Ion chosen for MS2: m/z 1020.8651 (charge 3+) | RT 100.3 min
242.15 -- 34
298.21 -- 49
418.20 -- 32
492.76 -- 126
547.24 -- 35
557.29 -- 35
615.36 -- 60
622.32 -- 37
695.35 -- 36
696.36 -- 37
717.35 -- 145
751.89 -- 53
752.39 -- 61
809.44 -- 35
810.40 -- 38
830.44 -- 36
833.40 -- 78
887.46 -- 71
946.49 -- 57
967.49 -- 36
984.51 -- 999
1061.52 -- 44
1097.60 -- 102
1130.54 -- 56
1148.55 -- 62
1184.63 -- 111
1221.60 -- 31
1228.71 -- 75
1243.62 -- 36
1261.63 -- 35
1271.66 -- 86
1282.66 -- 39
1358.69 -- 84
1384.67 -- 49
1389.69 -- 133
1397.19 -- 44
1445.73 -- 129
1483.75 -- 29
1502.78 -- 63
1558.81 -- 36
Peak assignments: int LQ at 242.15 | b3 at 298.21 | y3 at 418.20 | y9^2+ at 492.76 | y4 at 547.24 | y6 at 717.35 | y7 at 830.44 | b8 at 833.40 | y8 at 887.46 | b9 at 946.49 | y9-NH3 at 967.49 | y9 at 984.51 | b10 at 1061.52 | y10 at 1097.60 | b11-H2O at 1130.54 | b11 at 1148.55 | y11 at 1184.63 | b12-H2O at 1243.62 | b12 at 1261.63 | y12 at 1271.66 | y13 at 1358.69 | b13 at 1389.69 | y14 at 1445.73 | b14 at 1502.78 | y15 at 1558.81
Proposed peptide: LALYEDGALDSLQLLSSSSLPGLGLEQDR
P(correct): 0.99
Close rivals: none
Mods: none | Chemical formula: C133H218N34O48 | Calculated monoisotopic mass: 3059.5663 Da | Mass error: +2.3 ppm | Share of listed intensity explained: 80% | Bond coverage: 19 of 28 | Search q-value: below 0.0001 | Taxon: Homo sapiens | Neutral mass: 3059.573 Da

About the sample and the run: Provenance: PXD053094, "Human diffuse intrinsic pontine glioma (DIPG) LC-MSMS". This sample is of Homo sapiens origin. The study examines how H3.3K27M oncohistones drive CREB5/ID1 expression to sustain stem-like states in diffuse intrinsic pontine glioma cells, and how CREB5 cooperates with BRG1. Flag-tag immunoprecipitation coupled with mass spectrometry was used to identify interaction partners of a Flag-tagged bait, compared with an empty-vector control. Sample conditions: material: anti-Flag immunoprecipitate from whole-cell lysate; extract: Flag affinity pull-down, SDS-PAGE gel bands. Cleaved with trypsin. Instrument and fragmentation method: Q Exactive HF, HCD.